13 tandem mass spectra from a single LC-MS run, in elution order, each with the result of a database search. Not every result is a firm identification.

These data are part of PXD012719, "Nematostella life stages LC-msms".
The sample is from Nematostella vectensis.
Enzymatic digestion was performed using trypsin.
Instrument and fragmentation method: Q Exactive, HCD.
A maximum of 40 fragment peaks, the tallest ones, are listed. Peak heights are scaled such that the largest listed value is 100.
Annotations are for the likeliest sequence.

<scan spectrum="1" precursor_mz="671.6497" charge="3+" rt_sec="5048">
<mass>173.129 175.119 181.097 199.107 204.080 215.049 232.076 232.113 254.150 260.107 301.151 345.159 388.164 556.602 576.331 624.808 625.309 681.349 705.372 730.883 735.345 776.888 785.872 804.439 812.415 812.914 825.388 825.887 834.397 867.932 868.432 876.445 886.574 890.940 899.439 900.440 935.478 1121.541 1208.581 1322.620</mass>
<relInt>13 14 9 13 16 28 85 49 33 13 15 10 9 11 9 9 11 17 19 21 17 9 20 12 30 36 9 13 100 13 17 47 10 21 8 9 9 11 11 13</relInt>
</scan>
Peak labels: 576.331 y4 | 705.372 y5 | 804.439 y6 | 935.478 y7 | 1121.541 y9 | 1208.581 y10 | 1322.620 y11 | 735.345 y12^2 | 785.872 y13^2 | 834.397 y14^2 | 556.602 y14^3 | 890.940 y15^2 | 232.076 b2 | 345.159 b3 | 825.388 y14-H2O^2 | 825.887 y14-NH3^2 | 204.080 a2 | 181.097 internal-PT-H2O | 199.107 internal-PT
Putative peptide: AC(cam)LPTFNSGEMVEC(cam)IRK at M+1
Posterior probability: 0.99
Lower-ranked matches: none found
Modified residues: carbamidomethylation on C2 and carbamidomethylation on C14
Calculated mass: 2010.9325 Da
Bonds covered: 11 of 16

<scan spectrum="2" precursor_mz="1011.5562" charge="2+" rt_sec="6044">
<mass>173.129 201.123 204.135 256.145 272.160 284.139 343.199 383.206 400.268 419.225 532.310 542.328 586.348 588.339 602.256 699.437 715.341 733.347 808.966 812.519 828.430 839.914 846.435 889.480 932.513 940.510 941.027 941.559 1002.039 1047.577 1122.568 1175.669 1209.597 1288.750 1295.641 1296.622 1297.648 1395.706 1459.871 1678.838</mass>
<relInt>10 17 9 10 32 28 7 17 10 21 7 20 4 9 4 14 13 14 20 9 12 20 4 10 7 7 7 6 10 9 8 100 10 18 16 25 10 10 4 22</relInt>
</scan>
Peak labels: 400.268 y3 | 586.348 y4 | 699.437 y5 | 812.519 y6 | 941.559 y7 | 1175.669 y9 | 588.339 y9^2 | 1288.750 y10 | 808.966 y14^2 | 733.347 b8 | 846.435 b9 | 1209.597 b12 | 889.480 b16^2 | 602.256 b7-H2O | 715.341 b8-H2O | 828.430 b9-H2O | 1002.039 p-H2O^2 | 272.160 internal-TGL
Putative peptide: AAFDGTGLLPHEILWRPK at M+1
Posterior probability: 0.99
Lower-ranked matches: none found
Modified residues: none
Calculated mass: 2020.0894 Da
Bonds covered: 9 of 17
Protein match: Asparagine synthetase [glutamine-hydrolyzing] (NEMVEDRAFT_v1g163815, A7RXD3)

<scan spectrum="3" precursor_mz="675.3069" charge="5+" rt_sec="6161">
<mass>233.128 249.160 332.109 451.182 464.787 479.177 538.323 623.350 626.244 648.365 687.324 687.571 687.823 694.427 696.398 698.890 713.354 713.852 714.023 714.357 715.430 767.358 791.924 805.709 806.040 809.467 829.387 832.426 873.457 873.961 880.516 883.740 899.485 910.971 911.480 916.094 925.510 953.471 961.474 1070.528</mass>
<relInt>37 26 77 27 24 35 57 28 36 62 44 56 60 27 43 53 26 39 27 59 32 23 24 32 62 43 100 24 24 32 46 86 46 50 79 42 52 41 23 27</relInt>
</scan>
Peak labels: 464.787 y8^2 | 538.323 y9^2 | 648.365 y11^2 | 698.890 y12^2 | 791.924 y13^2 | 873.457 y14^2 | 953.471 y15^2 | 1070.528 y17^2 | 714.023 y17^3 | 767.358 y18^3 | 805.709 y19^3 | 829.387 y20^3 | 883.740 y21^3 | 916.094 y22^3 | 332.109 b3 | 479.177 b4 | 626.244 b5 | 451.182 a4 | 714.357 y17^3 M+1 | 806.040 y19^3 M+1 | 873.961 y14^2 M+1
Putative peptide: TDDFFPYADC(cam)PHC(cam)YWTGYFTSRPALKR at M+1
Posterior probability: 0.99
Lower-ranked matches: none found
Modified residues: carbamidomethylation on C10 and carbamidomethylation on C13
Calculated mass: 3370.4964 Da
Bonds covered: 15 of 26
Protein match: Alpha-mannosidase (NEMVEDRAFT_v1g244860, A7SFA1)

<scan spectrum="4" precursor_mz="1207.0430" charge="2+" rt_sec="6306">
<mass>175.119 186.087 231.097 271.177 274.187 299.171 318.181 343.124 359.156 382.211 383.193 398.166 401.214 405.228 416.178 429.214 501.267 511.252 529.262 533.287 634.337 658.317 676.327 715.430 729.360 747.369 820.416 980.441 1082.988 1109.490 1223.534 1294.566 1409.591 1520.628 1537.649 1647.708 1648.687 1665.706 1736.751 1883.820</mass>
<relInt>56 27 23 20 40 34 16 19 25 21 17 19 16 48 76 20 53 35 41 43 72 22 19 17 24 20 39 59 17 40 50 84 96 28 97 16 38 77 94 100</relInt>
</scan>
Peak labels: 175.119 y1 | 274.187 y2 | 405.228 y3 | 533.287 y4 | 634.337 y5 | 820.416 y6 | 980.441 y7 | 1109.490 y8 | 1223.534 y9 | 1294.566 y10 | 1409.591 y11 | 1537.649 y12 | 1665.706 y13 | 1736.751 y14 | 1883.820 y15 | 231.097 b2 | 359.156 b3 | 416.178 b4 | 529.262 b5 | 676.327 b6 | 747.369 b7 | 1520.628 y12-NH3 | 1647.708 y13-H2O | 1648.687 y13-NH3 | 1082.988 y18-NH3^2 | 398.166 b4-H2O | 511.252 b5-H2O | 658.317 b6-H2O | 729.360 b7-H2O | 501.267 a5 | 186.087 internal-QG | 299.171 internal-QGI | 318.181 internal-GIF
Putative peptide: TEQGIFAQQDANEC(cam)WTQMVR at M+1
Posterior probability: 0.99
Lower-ranked matches: none found
Modified residues: carbamidomethylation on C14
Calculated mass: 2411.0634 Da
Bonds covered: 18 of 19
Protein match: Ubiquitin carboxyl-terminal hydrolase (NEMVEDRAFT_v1g189407, A7SFZ8)

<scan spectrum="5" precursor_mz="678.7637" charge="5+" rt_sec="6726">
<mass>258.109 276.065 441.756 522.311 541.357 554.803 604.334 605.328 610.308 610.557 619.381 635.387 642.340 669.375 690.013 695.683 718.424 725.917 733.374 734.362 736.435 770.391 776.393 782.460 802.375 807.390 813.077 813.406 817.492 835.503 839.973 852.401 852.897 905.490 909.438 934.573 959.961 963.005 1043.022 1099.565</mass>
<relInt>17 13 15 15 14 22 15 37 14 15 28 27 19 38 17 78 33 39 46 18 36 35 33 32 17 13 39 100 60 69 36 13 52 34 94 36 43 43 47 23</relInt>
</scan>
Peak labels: none made
Putative peptide: no peptide assigned

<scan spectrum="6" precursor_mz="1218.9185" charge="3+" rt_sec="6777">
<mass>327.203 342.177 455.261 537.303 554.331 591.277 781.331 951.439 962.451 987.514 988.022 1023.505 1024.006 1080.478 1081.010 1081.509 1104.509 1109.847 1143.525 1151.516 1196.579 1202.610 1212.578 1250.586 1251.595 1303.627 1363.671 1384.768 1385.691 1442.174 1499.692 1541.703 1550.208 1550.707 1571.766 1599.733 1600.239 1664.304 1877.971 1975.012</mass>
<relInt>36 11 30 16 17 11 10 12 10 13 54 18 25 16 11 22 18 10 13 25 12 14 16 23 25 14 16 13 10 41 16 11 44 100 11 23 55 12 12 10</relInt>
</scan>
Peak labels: 781.331 y6 | 951.439 y8 | 1080.478 y9 | 1151.516 y10 | 1250.586 y11 | 1363.671 y12 | 1571.766 y14 | 1023.505 y18^2 | 1081.010 y19^2 | 1303.627 y23^2 | 1442.174 y26^2 | 1499.692 y27^2 | 1550.208 y28^2 | 1599.733 y29^2 | 327.203 b3 | 455.261 b4 | 554.331 b5 | 1541.703 y28-NH3^2 | 537.303 b5-NH3 | 1212.578 p-NH3^3 | 342.177 internal-NVQ | 1024.006 y18^2 M+1 | 1081.509 y19^2 M+1 | 1251.595 y11 M+1 | 1550.707 y28^2 M+1 | 1600.239 y29^2 M+1
Putative peptide: LNVQVTDGGYSQMVDHLSHAHLVAEAVC(cam)VSMER at M+2
Posterior probability: 0.90
Lower-ranked matches: none found
Modified residues: carbamidomethylation on C28
Calculated mass: 3651.7232 Da
Bonds covered: 15 of 32
Protein match: Lipoxygenase domain-containing protein (NEMVEDRAFT_v1g19046, A7T2W7)

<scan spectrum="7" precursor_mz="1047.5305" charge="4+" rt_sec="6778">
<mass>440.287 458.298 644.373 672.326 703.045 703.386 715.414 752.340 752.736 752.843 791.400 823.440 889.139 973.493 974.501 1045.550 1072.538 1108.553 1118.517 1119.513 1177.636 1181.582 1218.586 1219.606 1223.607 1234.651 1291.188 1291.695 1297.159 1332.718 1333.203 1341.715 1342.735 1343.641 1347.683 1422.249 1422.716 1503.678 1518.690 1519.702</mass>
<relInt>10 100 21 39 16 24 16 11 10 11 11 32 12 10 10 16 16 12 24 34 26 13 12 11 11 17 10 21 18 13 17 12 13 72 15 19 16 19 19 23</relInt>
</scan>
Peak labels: 458.298 y4 | 644.373 y5 | 715.414 y6 | 1343.641 y11 | 672.326 y11^2 | 1503.678 y12 | 752.340 y12^2 | 1177.636 b11 | 703.045 b20^3 | 1234.651 b23^2 | 823.440 b23^3 | 1291.188 b24^2 | 1341.715 b25^2 | 440.287 y4-H2O | 974.501 b9-H2O | 1045.550 b20-NH3^2 | 1332.718 b25-H2O^2 | 1333.203 b25-NH3^2 | 703.386 b20^3 M+1 | 752.843 y12^2 M+1 | 1291.695 b24^2 M+1
Putative peptide: KPLGYVYGNGKPTAPIHLEAFVDLTC(cam)PDC(cam)QQAWPTIK at M+2
Posterior probability: 0.90
Lower-ranked matches: none found
Modified residues: carbamidomethylation on C26 and carbamidomethylation on C29
Calculated mass: 4184.0863 Da
Bonds covered: 9 of 36
Protein match: Thioredoxin-like fold domain-containing protein (NEMVEDRAFT_v1g237062, A7SA71)

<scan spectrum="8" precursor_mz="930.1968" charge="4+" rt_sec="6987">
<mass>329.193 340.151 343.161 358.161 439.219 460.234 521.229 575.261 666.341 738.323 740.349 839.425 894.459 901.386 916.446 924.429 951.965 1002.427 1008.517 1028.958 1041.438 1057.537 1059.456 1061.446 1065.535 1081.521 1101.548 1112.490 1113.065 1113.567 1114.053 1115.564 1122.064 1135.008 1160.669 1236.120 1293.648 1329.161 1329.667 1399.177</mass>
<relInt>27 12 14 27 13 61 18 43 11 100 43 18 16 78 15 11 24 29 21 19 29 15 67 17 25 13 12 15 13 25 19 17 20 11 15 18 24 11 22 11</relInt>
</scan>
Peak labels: 329.193 y3 | 460.234 y4 | 575.261 y5 | 738.323 y6 | 901.386 y7 | 1002.427 y8 | 1059.456 y9 | 358.161 b3 | 1122.064 b20^2 | 1236.120 b22^2 | 1293.648 b23^2 | 1329.161 b24^2 | 1041.438 y9-H2O | 521.229 y9-H2O^2 | 1112.490 y10-H2O | 340.151 b3-H2O | 439.219 b4-H2O | 666.341 b6-H2O | 1113.065 b20-H2O^2 | 1113.567 b20-NH3^2 | 1329.667 b24^2 M+1
Putative peptide: EDLVNLALNRPNQLHGELSELDDAGTYYDMGPR at M+2
Posterior probability: 0.90
Lower-ranked matches: none found
Modified residues: none
Calculated mass: 3714.7584 Da
Bonds covered: 11 of 32
Protein match: Protein DD3-3 (NEMVEDRAFT_v1g239646, A7RNS1)

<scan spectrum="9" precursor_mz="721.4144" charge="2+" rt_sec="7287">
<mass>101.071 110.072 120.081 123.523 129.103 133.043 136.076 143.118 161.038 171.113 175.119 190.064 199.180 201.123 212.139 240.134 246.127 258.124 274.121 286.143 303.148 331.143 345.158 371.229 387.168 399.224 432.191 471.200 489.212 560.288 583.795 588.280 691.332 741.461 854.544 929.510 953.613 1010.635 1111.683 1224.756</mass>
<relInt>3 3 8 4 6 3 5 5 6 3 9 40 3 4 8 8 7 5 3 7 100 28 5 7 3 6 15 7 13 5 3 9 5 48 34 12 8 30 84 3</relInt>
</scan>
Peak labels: 175.119 y1 | 741.461 y7 | 854.544 y8 | 953.613 y9 | 1010.635 y10 | 1111.683 y11 | 1224.756 y12 | 331.143 b2 | 432.191 b3 | 489.212 b4 | 588.280 b5 | 471.200 b4-H2O | 190.064 a1 | 303.148 a2 | 560.288 a5 | 371.229 internal-ITGV | 133.043 imm. C(cam)
Putative peptide: (cam)-C(cam)ITGVLPTLAALR
Posterior probability: 0.70
Lower-ranked matches: none of these - 0.30

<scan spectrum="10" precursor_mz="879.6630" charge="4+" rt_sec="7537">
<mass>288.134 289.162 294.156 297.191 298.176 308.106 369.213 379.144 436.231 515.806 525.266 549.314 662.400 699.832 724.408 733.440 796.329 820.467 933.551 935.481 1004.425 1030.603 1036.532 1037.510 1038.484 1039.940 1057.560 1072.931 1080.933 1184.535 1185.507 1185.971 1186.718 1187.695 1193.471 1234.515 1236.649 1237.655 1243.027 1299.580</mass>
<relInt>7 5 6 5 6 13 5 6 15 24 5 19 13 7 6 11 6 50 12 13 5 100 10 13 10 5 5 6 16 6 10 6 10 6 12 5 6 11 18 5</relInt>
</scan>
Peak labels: none made
Putative peptide: no peptide assigned

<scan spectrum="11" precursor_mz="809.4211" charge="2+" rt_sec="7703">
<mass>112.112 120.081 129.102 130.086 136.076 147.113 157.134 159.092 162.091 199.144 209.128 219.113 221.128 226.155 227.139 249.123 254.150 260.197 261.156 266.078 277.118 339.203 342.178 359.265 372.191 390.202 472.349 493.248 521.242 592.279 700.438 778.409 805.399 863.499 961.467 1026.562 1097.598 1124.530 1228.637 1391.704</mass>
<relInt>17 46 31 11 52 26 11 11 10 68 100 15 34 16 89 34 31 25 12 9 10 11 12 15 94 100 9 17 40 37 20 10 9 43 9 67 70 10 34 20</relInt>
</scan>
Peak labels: 147.113 y1 | 260.197 y2 | 359.265 y3 | 472.349 y4 | 700.438 y6 | 863.499 y7 | 1026.562 y8 | 1097.598 y9 | 1228.637 y10 | 1391.704 y11 | 227.139 b2 | 390.202 b3 | 521.242 b4 | 592.279 b5 | 129.102 y1-H2O | 130.086 y1-NH3 | 209.128 b2-H2O | 372.191 b3-H2O | 112.112 a1 | 199.144 a2 | 493.248 a4 | 342.178 internal-NNL | 136.076 imm. Y
Putative peptide: (+26)-LSYMAYYNNLVLK
Posterior probability: 0.90
Lower-ranked matches: none found
Modified residues: an acetaldehyde adduct on the N-terminus
Calculated mass: 1616.8273 Da
Bonds covered: 10 of 12
Protein match: Vitellogenin (NEMVEDRAFT_v1g205229, A7S177)

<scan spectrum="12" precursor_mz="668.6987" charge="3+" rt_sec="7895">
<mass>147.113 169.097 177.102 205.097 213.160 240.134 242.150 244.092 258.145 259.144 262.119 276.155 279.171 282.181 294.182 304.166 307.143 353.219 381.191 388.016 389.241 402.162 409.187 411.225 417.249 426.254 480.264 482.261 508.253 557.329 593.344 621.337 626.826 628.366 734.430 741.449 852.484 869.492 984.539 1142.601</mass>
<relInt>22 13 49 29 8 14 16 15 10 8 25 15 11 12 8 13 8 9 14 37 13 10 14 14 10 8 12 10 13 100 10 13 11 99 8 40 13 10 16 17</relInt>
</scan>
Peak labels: 147.113 y1 | 276.155 y2 | 389.241 y3 | 557.329 y5 | 279.171 y5^2 | 628.366 y6 | 741.449 y7 | 984.539 y9 | 1142.601 y11 | 205.097 b2 | 262.119 b3 | 409.187 b4 | 508.253 b5 | 621.337 b6 | 734.430 b7 | 258.145 y2-H2O | 852.484 y8-NH3 | 426.254 y8-H2O^2 | 626.826 y12-H2O^2 | 177.102 a2 | 381.191 a4 | 480.264 a5 | 593.344 a6 | 169.097 internal-AP | 213.160 internal-VL | 240.134 internal-APA | 242.150 internal-LQ | 244.092 internal-DQ | 282.181 internal-IAP | 304.166 internal-GFV | 353.219 internal-IAPA | 402.162 internal-QSAD | 411.225 internal-PAIE | 417.249 internal-GFVL
Putative peptide: GFGFVLLQSADQIAPAIEK
Posterior probability: 0.75
Lower-ranked matches: none of these - 0.25

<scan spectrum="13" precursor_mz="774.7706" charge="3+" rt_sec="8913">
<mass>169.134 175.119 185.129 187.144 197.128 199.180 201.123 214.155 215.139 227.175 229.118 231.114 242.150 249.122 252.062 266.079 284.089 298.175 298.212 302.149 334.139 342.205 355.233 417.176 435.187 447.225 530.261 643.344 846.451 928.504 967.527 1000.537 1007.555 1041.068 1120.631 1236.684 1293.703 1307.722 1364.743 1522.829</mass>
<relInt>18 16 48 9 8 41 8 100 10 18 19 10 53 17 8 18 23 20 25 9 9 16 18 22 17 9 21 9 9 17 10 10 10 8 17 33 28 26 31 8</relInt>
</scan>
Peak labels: 1236.684 y10 | 1293.703 y11 | 1364.743 y12 | 185.129 b2 | 298.212 b3 | 242.150 internal-IAG | 334.139 internal-DAF | 342.205 internal-LLD | 435.187 internal-DAFT | 447.225 internal-LDAF
Putative peptide: AILLDAFTIAGSDEVTFILK(cam)K
Posterior probability: 0.15
Lower-ranked matches: AILLDAFTIAGSDE(cam)VTFILKK - 0.05; (cam)-AILLDAFTIAGSDEVTFILKK - 0.05; none of these - 0.75